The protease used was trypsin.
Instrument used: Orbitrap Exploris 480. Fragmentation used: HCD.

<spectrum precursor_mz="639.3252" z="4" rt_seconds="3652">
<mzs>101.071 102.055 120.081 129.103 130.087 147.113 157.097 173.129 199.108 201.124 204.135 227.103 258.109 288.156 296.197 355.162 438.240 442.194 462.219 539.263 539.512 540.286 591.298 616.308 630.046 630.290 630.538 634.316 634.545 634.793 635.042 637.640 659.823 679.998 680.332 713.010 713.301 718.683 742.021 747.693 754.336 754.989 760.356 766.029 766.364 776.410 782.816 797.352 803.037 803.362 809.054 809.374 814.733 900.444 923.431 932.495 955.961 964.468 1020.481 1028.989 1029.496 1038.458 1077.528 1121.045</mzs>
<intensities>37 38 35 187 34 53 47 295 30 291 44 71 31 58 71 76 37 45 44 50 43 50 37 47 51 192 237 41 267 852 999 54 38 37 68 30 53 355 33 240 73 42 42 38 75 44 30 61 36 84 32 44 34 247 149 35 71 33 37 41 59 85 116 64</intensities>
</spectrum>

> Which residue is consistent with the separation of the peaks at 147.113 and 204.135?
The gap is 57.022, which matches glycine (G), residue mass 57.021.

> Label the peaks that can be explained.
147.113 → y1
204.135 → y2
438.240 → y4
923.431 → y8
462.219 → y8++
1038.458 → y9
900.444 → y16++
964.468 → y17++
1028.989 → y18++
1077.528 → y19++
718.683 → y19+++
1121.045 → y20++
747.693 → y20+++
201.124 → b2
129.103 → y1-H2O
130.087 → y1-NH3
955.961 → y17-NH3++
1020.481 → y18-NH3++
296.197 → b3-H2O
173.129 → a2
288.156 → int SIS
355.162 → int PEQ
442.194 → int SPEQ
101.071 → imm(Q)
102.055 → imm(E)
1029.496 → y18++ isotope

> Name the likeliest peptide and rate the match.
{"ISISPEQPTHANLKDPIC(cam)DAYGK": 0.99}

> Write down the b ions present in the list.
b2.

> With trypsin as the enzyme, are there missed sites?
Cleavage was missed after K14, for a total of 1.